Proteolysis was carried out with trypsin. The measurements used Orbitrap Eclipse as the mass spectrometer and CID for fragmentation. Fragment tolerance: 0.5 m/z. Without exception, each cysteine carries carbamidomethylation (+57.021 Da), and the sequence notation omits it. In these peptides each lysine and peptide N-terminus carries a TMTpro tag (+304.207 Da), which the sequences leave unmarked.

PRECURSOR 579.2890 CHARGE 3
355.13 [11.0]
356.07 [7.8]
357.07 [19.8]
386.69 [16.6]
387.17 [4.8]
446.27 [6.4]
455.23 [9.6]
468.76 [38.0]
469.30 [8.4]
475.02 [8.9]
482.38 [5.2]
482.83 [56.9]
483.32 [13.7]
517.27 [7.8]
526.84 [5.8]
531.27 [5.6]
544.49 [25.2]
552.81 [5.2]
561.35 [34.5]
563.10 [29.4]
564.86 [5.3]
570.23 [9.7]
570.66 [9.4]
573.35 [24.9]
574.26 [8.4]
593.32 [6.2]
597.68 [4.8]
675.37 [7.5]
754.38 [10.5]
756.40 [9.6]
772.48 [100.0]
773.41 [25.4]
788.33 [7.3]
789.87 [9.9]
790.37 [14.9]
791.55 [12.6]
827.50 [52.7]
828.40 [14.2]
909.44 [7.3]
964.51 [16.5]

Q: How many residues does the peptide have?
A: Residues: 13.

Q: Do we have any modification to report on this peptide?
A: The answer is no.

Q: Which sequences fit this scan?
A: QCYAHPTGPGSTR
Reliability: firm
Alternative assignments: none close

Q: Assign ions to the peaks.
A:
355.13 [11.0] unknown
356.07 [7.8] unknown
357.07 [19.8] unknown
386.69 [16.6] y8 2+
387.17 [4.8] unknown
446.27 [6.4] y9-H2O 2+
455.23 [9.6] y9 2+
468.76 [38.0] unknown
469.30 [8.4] unknown
475.02 [8.9] unknown
482.38 [5.2] unknown
482.83 [56.9] b5 2+
483.32 [13.7] unknown
517.27 [7.8] y5
526.84 [5.8] unknown
531.27 [5.6] b6 2+
544.49 [25.2] unknown
552.81 [5.2] unknown
561.35 [34.5] unknown
563.10 [29.4] unknown
564.86 [5.3] unknown
570.23 [9.7] unknown
570.66 [9.4] unknown
573.35 [24.9] unknown
574.26 [8.4] unknown
593.32 [6.2] b2
597.68 [4.8] unknown
675.37 [7.5] y7
754.38 [10.5] unknown
756.40 [9.6] b3
772.48 [100.0] y8
773.41 [25.4] y8 isotope
788.33 [7.3] unknown
789.87 [9.9] unknown
790.37 [14.9] unknown
791.55 [12.6] unknown
827.50 [52.7] b4
828.40 [14.2] b4 isotope
909.44 [7.3] y9
964.51 [16.5] b5

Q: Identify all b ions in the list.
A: b2, b3, b4, b5 and b6.

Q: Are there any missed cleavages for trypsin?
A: No missed sites.

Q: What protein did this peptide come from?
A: Choice-of-anchor A family protein (KY5_0764, A0A291Q2F1), residues 201 to 213.

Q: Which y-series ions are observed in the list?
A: y5, y7, y8 and y9.